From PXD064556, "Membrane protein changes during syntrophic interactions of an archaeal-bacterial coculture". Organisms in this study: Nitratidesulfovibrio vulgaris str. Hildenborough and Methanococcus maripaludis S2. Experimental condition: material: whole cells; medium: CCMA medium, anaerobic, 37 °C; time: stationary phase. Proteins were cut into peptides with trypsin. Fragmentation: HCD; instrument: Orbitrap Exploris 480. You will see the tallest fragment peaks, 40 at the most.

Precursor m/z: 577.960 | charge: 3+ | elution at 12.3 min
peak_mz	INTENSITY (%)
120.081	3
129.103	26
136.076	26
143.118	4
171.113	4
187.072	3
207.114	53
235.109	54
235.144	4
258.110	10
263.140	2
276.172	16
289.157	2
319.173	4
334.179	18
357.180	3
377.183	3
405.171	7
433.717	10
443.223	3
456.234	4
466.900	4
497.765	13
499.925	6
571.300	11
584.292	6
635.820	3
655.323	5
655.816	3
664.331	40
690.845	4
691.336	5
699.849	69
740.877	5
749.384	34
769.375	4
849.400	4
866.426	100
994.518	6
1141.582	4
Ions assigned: 319.173 y3 | 456.234 y4 | 584.292 y6 | 655.323 y7 | 769.375 y8 | 994.518 y10 | 497.765 y10(2+) | 1141.582 y11 | 571.300 y11(2+) | 635.820 y12(2+) | 664.331 y13(2+) | 699.849 y14(2+) | 466.900 y14(3+) | 749.384 y15(2+) | 499.925 y15(3+) | 235.109 b2 | 334.179 b3 | 655.816 y13-NH3(2+) | 690.845 y14-H2O(2+) | 691.336 y14-NH3(2+) | 740.877 y15-NH3(2+) | 207.114 a2 | 143.118 internal VA-CO | 171.113 internal VA | 187.072 internal GE | 235.144 internal YV-CO | 258.110 internal AGE | 263.140 internal YV | 276.172 internal FK | 357.180 internal VAGE | 120.081 imm F | 136.076 imm Y
Peptide candidates: {"AYVAGEFKPNAGAHSGR": 0.99}
Modifications: none
Chemical formula: C76H114N24O23
Monoisotopic mass: 1730.8489 Da
Intensity explained: 74%
Backbone bonds with an ion: 11 of 16
From protein: Sulfite reductase, dissimilatory-type subunit alpha (dsvA, P45574)
Position in protein: 253-269
Measured neutral mass: 1730.858 Da
Order not fixed by the main ion series: A1-Y2, K8-P9, G12-A13, S15-R17